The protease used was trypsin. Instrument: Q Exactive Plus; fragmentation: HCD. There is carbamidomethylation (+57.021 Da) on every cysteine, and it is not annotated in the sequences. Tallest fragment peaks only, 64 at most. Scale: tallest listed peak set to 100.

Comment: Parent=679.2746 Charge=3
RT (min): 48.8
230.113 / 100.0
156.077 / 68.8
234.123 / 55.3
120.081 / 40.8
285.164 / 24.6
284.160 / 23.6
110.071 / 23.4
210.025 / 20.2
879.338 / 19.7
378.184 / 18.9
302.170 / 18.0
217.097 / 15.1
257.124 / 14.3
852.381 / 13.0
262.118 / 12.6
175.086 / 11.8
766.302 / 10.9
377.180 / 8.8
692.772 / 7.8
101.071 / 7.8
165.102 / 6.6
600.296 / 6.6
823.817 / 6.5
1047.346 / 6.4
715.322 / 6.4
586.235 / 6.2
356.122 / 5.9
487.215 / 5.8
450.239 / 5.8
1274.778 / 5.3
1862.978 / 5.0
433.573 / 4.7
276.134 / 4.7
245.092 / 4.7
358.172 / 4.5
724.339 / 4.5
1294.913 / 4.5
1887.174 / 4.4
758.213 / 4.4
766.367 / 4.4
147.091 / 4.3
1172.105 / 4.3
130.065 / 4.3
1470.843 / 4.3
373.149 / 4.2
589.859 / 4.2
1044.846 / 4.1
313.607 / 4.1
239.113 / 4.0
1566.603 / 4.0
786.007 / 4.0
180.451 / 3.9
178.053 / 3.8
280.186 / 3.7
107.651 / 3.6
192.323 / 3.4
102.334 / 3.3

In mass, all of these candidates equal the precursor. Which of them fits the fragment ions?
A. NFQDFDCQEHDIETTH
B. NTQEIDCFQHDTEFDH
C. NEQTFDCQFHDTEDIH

Option A: NFQDFDCQEHDIETTH. Matched b and y ions by option: 11 for A, 1 for B and 2 for C.

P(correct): 0.99
Ions assigned:
  156.08 y1
  257.12 y2
  358.17 y3
  487.22 y4
  600.30 y5
  715.32 y6
  852.38 y7
  692.77 y11 2+
  766.30 y12 2+
  823.82 y13 2+
  262.12 b2
  239.11 y2-H2O
  879.34 y14-NH3 2+
  245.09 b2-NH3
  373.15 b3-NH3
  234.12 a2
  276.13 internal FQ
  101.07 imm Q
  110.07 imm H
  120.08 imm F